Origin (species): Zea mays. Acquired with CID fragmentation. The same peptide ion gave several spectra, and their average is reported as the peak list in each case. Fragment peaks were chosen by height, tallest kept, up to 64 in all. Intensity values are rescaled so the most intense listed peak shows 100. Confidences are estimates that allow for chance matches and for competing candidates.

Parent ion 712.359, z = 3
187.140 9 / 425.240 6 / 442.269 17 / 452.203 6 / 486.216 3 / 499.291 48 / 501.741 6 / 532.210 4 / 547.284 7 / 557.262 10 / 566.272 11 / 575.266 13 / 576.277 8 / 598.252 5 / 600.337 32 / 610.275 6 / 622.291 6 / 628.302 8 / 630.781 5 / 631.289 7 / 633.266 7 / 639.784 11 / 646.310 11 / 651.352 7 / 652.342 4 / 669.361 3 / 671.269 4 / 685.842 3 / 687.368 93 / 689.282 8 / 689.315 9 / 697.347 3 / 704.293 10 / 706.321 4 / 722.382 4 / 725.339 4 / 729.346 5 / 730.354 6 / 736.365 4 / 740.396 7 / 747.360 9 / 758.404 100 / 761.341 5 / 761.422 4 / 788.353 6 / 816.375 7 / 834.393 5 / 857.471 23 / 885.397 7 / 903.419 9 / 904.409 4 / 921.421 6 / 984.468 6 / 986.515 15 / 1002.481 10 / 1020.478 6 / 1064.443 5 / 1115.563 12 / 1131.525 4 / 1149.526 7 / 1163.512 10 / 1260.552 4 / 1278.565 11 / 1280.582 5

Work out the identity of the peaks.
442.269 -> y4 | 499.291 -> y5 +G | 600.337 -> y6 +T | 687.368 -> y7 +S | 758.404 -> y8 +A | 857.471 -> y9 +V | 986.515 -> y10 +E | 1115.563 -> y11 +E | 575.266 -> b5 | 646.310 -> b6 +A | 747.360 -> b7 +T | 834.393 -> b8 +S | 921.421 -> b9 +S | 1020.478 -> b10 +V | 1149.526 -> b11 +E | 1278.565 -> b12 +E | 425.240 -> y4-NH3 | 669.361 -> y7-H2O | 740.396 -> y8-H2O | 685.842 -> y14-H2O++ | 736.365 -> y15-H2O++ | 557.262 -> b5-H2O | 628.302 -> b6-H2O | 729.346 -> b7-H2O | 816.375 -> b8-H2O | 903.419 -> b9-H2O | 1002.481 -> b10-H2O | 1131.525 -> b11-H2O | 1260.552 -> b12-H2O | 187.140 -> a2 | 547.284 -> a5 | 576.277 -> b5 M+1 | 904.409 -> b9-H2O M+1

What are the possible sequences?
TLSSWATSSVEEVASTGPGIR (prob. 99%)